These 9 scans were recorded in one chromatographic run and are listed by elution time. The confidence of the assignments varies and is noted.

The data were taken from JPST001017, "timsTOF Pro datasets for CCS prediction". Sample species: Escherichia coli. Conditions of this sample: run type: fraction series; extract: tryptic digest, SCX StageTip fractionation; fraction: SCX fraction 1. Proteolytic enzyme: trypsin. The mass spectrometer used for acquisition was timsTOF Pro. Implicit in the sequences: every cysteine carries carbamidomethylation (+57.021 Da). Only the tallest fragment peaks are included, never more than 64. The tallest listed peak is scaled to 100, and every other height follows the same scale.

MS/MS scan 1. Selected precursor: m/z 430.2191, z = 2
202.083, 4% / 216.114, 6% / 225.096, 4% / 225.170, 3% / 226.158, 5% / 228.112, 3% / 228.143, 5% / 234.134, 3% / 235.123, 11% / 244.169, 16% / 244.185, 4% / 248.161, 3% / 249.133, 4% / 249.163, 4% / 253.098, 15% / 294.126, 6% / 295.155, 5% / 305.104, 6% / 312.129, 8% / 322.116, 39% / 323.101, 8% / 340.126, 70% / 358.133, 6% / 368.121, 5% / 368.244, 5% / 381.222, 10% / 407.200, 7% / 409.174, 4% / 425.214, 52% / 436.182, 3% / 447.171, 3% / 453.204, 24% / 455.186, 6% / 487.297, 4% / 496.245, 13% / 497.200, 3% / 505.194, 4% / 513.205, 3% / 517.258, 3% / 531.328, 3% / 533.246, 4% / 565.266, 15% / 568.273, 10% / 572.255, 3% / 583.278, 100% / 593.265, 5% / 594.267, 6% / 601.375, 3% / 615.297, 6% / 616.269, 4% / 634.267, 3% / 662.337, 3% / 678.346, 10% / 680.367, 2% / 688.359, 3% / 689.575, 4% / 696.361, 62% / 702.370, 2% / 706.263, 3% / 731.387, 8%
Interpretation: YLSDHPK, confident
Elemental formula: C39H58N10O12; Precursor mass error: +0.1 ppm; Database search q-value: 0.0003
Annotated peaks: y3 +HPK at 381.222, y4 +D at 496.245, y5 +S at 583.278, y6 +L at 696.361, b5 at 616.269, y5-H2O at 565.266, y6-H2O at 678.346, int. LSDH at 453.204

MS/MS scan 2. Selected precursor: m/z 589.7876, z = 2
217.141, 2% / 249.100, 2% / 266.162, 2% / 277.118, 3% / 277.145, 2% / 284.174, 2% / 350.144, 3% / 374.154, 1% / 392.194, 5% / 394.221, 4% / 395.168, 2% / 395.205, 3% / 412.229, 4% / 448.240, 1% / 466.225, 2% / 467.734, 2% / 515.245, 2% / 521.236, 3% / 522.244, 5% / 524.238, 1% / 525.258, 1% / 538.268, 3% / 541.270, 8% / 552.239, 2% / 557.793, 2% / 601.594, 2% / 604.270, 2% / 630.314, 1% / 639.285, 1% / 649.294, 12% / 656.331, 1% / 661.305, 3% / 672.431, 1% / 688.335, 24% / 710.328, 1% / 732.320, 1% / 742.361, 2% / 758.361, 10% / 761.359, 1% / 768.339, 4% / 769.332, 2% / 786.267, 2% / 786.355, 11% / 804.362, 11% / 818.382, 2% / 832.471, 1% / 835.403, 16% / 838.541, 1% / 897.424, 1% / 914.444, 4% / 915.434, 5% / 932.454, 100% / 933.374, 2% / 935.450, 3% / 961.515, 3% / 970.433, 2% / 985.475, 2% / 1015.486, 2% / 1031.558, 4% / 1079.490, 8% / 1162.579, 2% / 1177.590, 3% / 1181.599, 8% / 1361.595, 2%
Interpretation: VM[+15.9949]PFFEQHK, confident
Elemental formula: C55H79N13O14S; Precursor mass error: +1.4 ppm; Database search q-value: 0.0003; Organism: Escherichia coli
Annotated peaks: y2 +HK at 284.174, y3 +Q at 412.229, y4 +E at 541.270, y5 +F at 688.335, y6 +F at 835.403, y7 +P at 932.454, y8 +M[+15.9949] at 1079.490, y2-H2O at 266.162, y3-NH3 at 395.205, y4-NH3 at 524.238, y6-NH3 at 818.382, y7-H2O at 914.444, y7-NH3 at 915.434, y8-CH4SO at 1015.486, int. FE at 277.118, int. PFF at 392.194, int. PFFE at 521.236, int. FFEQ at 552.239, int. PFFEQ at 649.294, int. PFFEQH at 786.355

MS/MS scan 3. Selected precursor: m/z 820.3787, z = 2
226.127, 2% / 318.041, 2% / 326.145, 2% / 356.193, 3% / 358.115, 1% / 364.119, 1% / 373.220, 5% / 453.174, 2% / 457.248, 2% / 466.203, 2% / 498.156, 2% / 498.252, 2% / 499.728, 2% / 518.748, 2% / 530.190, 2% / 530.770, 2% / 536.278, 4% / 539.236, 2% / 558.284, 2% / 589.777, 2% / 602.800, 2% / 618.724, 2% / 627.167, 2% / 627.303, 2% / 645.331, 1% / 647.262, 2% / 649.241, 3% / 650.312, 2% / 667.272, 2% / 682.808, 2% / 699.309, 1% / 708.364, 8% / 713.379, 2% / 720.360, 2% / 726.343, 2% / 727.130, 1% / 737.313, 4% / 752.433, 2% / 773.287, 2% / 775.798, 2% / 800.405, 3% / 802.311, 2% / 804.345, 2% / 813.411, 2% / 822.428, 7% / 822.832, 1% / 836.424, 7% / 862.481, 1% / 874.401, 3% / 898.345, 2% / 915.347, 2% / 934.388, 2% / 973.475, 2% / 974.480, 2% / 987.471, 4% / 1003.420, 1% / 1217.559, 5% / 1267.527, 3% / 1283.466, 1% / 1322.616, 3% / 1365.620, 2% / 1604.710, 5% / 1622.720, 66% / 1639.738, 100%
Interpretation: QFFDEHQATYPTR, probable
Elemental formula: C74H102N20O23; Precursor mass error: +0.1 ppm; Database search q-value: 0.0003; Organism: Escherichia coli
Annotated peaks: y3 +PTR at 373.220, y4 +Y at 536.278, y6 +AT at 708.364, y7 +Q at 836.424, y8 +H at 973.475, y10 +DE at 1217.559, b5 at 667.272, b6 +H at 804.345, b8 +QA at 1003.420, b10 +TY at 1267.527, b11++ +P at 682.808, y3-NH3 at 356.193, b7-NH3 at 915.347, prec at 1639.738

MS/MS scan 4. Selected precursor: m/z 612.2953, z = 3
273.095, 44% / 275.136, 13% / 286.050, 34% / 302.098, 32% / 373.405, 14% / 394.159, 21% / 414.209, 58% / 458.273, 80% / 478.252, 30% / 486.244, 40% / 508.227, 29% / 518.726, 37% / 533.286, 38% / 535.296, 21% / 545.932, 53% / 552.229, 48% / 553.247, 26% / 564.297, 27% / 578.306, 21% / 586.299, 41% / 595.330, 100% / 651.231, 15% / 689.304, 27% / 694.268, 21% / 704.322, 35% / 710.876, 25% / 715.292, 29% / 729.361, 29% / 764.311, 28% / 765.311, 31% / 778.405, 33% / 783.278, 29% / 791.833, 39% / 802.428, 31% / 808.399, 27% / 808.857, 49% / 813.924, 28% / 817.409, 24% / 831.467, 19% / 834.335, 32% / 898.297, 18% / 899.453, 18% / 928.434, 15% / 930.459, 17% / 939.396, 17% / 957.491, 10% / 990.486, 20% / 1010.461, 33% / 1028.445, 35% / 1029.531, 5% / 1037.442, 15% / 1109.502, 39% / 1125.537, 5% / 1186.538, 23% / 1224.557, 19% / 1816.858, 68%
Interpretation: EAIYHIEGDPDHPVSR, possible
Annotated peaks: y4 at 458.273, y5 +H at 595.330, b10 at 1125.537, b12++ +DH at 689.304, y5-NH3 at 578.306, b9-H2O at 1010.461

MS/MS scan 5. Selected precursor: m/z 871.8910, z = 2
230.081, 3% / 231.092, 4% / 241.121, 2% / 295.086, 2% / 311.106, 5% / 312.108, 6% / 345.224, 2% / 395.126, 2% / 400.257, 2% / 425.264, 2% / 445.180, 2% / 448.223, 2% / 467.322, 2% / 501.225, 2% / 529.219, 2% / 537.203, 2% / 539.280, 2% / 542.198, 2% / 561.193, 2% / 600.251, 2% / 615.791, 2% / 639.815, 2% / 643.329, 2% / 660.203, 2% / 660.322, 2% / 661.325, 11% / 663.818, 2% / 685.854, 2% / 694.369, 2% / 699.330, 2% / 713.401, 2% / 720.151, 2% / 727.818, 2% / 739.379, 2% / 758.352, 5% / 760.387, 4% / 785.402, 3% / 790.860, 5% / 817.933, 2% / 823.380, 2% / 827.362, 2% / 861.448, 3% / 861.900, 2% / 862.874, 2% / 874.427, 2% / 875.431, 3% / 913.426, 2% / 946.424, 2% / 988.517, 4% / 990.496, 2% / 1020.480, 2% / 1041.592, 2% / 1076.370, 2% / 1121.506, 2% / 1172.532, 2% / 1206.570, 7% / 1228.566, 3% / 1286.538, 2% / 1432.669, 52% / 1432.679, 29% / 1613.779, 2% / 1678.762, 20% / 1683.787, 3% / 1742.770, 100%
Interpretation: YM[+15.9949]PESMDIVHYVDK, probable
Elemental formula: C77H115N17O25S2; Precursor mass error: -1.0 ppm; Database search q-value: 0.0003; Organism: Escherichia coli
Annotated peaks: y5 at 661.325, y6 +V at 760.387, y8 +DI at 988.517, y10 +SM at 1206.570, y12 +PE at 1432.679, b2 +YM[+15.9949] at 311.106, b4 +PE at 537.203, y5-H2O at 643.329, prec-H2O++ at 862.874, prec at 1742.770

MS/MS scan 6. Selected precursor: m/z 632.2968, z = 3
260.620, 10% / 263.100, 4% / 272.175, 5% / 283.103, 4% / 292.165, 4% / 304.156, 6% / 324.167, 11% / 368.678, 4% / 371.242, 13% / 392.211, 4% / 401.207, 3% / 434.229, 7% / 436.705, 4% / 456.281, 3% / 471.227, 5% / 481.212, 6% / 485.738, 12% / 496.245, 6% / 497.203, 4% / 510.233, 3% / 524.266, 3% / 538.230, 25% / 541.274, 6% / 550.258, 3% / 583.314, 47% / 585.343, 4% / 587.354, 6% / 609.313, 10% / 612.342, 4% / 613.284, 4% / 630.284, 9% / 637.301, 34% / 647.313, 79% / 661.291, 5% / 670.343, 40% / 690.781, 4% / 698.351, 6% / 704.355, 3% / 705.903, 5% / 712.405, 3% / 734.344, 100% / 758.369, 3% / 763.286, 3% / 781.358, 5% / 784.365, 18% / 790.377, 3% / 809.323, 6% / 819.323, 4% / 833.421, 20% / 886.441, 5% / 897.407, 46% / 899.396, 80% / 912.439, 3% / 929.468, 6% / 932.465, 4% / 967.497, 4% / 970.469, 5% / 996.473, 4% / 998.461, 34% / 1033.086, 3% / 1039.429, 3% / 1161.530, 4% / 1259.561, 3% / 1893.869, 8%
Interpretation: THNQGVFDVYSPDM[+15.9949]LR, confident
Elemental formula: C82H123N23O27S; Precursor mass error: +0.3 ppm; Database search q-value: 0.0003; Organism: Escherichia coli
Annotated peaks: y4 at 550.258, y5 +P at 647.313, y6 +S at 734.344, y7 +Y at 897.407, y8 +V at 996.473, b4 at 481.212, b5 +G at 538.230, b6 +V at 637.301, b7 +F at 784.365, b8 +D at 899.396, b9 +V at 998.461, b10 +Y at 1161.530, y5-CH4SO at 583.314, y5-NH3 at 630.284, y6-CH4SO at 670.343, a9 at 970.469, int. FD at 263.100

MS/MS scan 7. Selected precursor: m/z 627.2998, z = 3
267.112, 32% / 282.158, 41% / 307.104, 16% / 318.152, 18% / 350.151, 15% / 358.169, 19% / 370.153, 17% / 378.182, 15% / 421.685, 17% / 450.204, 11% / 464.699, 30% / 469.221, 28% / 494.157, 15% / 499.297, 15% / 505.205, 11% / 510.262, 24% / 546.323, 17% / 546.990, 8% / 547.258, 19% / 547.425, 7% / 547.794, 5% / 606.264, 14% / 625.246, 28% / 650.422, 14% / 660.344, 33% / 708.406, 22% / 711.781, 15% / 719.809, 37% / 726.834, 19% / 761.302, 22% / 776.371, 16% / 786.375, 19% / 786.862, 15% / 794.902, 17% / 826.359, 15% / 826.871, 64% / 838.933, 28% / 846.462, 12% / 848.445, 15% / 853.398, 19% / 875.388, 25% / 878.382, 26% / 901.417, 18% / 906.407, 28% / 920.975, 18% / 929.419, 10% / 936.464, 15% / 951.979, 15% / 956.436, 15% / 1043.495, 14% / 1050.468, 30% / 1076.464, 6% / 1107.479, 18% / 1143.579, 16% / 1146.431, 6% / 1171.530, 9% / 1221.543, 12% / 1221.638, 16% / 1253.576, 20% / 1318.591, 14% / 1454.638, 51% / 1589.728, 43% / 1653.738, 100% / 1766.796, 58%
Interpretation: LNPTHPNIDYVM[+15.9949]YMR, probable
Elemental formula: C83H126N22O24S2; Precursor mass error: +1.0 ppm; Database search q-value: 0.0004; Organism: Escherichia coli
Annotated peaks: y3 +YMR at 469.221, y5++ +VM[+15.9949] at 358.169, y6 +Y at 878.382, y11 at 1454.638, y13++ +PT at 826.871, y14 +N at 1766.796, b6 at 660.344, b14++ at 853.398, y7-CH4SO at 929.419, y14-NH3++ at 875.388, int. PTHPN at 547.258

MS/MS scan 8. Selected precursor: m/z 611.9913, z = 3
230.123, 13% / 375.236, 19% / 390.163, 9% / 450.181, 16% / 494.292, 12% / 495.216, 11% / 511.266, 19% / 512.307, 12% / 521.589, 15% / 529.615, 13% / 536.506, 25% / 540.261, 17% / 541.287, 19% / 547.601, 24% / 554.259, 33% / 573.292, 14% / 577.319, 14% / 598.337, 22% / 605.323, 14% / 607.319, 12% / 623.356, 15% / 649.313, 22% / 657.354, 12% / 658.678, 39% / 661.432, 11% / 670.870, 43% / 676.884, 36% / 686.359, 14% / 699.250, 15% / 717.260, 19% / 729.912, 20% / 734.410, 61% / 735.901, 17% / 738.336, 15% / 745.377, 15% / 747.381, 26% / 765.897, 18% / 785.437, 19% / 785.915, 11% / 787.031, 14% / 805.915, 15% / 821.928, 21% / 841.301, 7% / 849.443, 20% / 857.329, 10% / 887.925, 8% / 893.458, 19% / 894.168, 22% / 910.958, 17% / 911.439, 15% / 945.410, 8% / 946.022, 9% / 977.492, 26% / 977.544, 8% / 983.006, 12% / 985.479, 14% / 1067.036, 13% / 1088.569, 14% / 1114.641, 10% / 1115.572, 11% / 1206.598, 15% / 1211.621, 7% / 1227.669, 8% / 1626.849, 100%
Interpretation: AHPSLTLHQDPVYVTR, probable
Elemental formula: C82H128N24O24; Precursor mass error: -0.7 ppm; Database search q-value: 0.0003; Organism: Escherichia coli
Annotated peaks: y3 +VTR at 375.236, y6 +PVY at 734.410, y7 +D at 849.443, y8 +Q at 977.492, y10 +LH at 1227.669, b6 at 607.319, y10-H2O++ at 605.323, b15-NH3++ at 821.928

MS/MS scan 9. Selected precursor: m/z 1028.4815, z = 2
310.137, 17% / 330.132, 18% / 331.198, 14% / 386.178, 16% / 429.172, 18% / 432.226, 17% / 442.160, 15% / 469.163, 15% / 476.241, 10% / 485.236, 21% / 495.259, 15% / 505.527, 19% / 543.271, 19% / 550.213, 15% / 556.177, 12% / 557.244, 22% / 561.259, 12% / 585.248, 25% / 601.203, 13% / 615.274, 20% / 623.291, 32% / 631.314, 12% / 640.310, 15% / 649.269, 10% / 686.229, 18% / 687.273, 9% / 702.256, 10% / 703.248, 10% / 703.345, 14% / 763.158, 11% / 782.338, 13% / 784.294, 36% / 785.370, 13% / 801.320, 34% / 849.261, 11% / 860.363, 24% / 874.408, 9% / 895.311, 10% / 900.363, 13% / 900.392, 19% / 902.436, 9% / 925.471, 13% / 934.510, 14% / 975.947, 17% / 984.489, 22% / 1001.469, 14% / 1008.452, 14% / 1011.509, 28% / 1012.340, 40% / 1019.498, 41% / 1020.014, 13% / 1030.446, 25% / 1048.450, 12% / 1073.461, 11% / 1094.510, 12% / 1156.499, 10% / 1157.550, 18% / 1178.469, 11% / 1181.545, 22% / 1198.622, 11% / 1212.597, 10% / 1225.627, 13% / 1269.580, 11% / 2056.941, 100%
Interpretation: AEENEEVVFSWIEYPSK, probable
Elemental formula: C94H134N20O32; Precursor mass error: +0.6 ppm; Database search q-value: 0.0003; Organism: Escherichia coli
Annotated peaks: y3 +PSK at 331.198, y5 +EY at 623.291, b3 +AEE at 330.132, b6 +NEE at 702.256, b7 +V at 801.320, b8 +V at 900.392, b7-NH3 at 784.294, b9-NH3 at 1030.446